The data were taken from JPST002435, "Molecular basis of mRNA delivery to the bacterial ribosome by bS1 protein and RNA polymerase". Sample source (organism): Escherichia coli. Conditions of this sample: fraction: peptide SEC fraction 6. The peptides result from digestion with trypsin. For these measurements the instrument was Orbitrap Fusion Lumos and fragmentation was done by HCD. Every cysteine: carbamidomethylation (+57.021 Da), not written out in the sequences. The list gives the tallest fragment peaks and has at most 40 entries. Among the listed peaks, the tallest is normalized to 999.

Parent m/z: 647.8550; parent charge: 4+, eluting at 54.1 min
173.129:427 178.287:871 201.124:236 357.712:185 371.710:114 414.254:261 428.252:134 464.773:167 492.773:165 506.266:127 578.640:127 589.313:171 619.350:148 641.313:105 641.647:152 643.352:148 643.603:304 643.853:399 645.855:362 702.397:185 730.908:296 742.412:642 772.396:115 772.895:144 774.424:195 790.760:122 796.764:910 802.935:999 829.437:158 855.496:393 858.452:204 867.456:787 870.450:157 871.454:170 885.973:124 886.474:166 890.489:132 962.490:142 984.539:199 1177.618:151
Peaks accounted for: no assignments
Peptide call: no reliable match
Measured neutral mass: 2587.391 Da